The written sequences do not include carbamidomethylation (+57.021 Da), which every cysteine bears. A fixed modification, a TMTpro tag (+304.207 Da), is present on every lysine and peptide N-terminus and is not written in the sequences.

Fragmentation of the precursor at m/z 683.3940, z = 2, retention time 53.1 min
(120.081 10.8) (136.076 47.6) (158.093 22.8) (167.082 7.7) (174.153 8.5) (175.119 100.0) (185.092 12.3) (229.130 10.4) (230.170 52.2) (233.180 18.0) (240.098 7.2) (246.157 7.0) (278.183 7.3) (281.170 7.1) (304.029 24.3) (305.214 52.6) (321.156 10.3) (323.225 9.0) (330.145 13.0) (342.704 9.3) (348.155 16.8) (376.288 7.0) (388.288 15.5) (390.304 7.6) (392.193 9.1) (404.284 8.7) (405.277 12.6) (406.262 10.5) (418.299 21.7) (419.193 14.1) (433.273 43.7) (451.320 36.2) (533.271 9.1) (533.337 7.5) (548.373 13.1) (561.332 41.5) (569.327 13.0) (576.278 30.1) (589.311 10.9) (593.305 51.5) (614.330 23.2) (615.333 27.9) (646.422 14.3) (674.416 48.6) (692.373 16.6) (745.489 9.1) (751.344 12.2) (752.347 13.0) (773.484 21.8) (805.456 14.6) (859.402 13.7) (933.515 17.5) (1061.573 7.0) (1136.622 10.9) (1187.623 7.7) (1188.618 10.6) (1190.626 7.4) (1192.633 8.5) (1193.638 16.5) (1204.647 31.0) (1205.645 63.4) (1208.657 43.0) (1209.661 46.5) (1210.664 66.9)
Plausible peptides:
1. QQLVPSYAR, 99%
Formula: C55[13C]7H101N15[15N]2O17; Theoretical neutral mass: 1364.7737 Da; Precursor error: -0.2 ppm; Intensity explained: 45%; Backbone bonds with an ion: 6 of 8; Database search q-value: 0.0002; Order taken from the database: P5-Y7
What each peak is: Y immonium (136.08) | y1-NH3 (158.09) | y1 (175.12) | y2-NH3 (229.13) | y2 (246.16) | tag ion (305.21) | PSY-H2O internal (330.15) | PSY internal (348.16) | y3-NH3 (392.19) | a1 (405.28) | PSYA internal (419.19) | b1 (433.27) | a2 (533.34) | b2 (561.33) | y5-NH3 (576.28) | y5 (593.31) | a3 (646.42) | b3 (674.42) | y6 (692.37) | a4 (745.49) | b4 (773.48) | y7 (805.46) | y8 (933.52)

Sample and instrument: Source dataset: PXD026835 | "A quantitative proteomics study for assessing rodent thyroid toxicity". The sample is from Rattus norvegicus. Protease: trypsin. Spectra from Q Exactive HF, fragmentation method HCD.